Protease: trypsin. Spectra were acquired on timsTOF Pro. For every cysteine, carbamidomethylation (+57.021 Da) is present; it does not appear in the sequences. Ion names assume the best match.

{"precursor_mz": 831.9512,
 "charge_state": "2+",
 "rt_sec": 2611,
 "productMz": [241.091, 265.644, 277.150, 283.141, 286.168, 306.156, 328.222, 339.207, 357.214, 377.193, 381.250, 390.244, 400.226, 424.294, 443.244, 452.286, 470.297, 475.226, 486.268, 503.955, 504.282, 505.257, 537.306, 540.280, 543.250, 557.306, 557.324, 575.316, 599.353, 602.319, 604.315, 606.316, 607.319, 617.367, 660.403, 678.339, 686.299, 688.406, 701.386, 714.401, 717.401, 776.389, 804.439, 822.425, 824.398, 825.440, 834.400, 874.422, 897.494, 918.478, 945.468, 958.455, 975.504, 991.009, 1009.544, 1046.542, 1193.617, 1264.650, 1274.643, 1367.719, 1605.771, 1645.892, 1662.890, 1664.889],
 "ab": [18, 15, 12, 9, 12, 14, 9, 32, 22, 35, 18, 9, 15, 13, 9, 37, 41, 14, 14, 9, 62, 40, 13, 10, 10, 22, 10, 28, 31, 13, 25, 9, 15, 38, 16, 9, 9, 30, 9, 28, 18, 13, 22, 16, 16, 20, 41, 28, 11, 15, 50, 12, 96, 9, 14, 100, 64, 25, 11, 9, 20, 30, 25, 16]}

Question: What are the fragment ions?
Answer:
306.156,y2
357.214,int ALTA
377.193,y3
381.250,b4-H2O
452.286,b5-H2O
470.297,b5
505.257,y4
599.353,b6-H2O
604.315,y5
617.367,b6
660.403,a7
688.406,b7
717.401,y6
804.439,y7
918.478,y8
975.504,y9
1046.542,y10
1193.617,y11
1264.650,y12
1662.890,precursor

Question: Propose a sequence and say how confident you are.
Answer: IALTAFAGNSIVQAMR (firm)

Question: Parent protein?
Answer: TVP38/TMEM64 family membrane protein (CCNA_01607, A0A0H3C8D5), residues 185 to 200.

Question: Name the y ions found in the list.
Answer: y2, y3, y4, y5, y6, y7, y8, y9, y10, y11 and y12.

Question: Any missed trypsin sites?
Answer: Zero missed sites.